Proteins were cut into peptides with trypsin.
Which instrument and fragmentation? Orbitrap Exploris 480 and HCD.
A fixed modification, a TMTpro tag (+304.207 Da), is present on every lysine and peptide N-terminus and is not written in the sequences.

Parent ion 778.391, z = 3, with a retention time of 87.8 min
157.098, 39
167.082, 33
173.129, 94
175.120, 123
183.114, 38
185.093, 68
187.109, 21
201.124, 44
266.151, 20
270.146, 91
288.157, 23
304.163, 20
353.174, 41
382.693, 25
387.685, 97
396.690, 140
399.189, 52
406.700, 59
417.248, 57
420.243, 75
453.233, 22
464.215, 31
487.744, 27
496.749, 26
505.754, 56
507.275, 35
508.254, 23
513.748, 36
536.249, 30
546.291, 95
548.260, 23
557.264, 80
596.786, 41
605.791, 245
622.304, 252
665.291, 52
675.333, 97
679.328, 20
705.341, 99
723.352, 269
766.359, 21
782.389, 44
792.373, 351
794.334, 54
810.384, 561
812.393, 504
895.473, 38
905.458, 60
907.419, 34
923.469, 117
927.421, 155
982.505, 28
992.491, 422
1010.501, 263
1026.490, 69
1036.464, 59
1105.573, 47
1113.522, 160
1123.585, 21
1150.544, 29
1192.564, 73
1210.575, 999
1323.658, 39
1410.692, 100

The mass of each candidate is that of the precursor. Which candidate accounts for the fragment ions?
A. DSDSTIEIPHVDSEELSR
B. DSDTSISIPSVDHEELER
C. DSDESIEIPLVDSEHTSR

B, sequence DSDTSISIPSVDHEELER.

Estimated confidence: 0.99
Labelled peaks:
1210.575  y10+
810.384  b5+
812.393  y6+
992.491  b7-H2O+
792.373  b5-H2O+
723.352  b4+
1010.501  b7+
622.304  b3+
605.791  y10++
1113.522  y9+
927.421  y7+
175.120  y1+
923.469  b6+
1410.692  y12+
705.341  b4-H2O+
675.333  y5+
546.291  y4+
173.129  internal-SI-CO
270.146  internal-SIS-H2O
557.264  y9++
420.243  b1+
1192.564  y10-H2O+
1026.490  y8+
185.093  internal-PS
905.458  b6-H2O+
406.700  y6++
417.248  y3+
665.291  internal-PSVDHE
399.189  internal-PSVD
1105.573  b8-H2O+
782.389  a5+
201.124  internal-SI
596.786  y10-H2O++
1323.658  y11+
157.098  internal-PS-CO
895.473  a6+
183.114  internal-SI-H2O
513.748  y8++
507.275  b2+
167.082  internal-PS-H2O
464.215  y7++
536.249  internal-PSVDH
982.505  a7+
288.157  internal-SIS
548.260  y9-H2O++
1123.585  b8+
187.109  internal-SV
304.163  y2+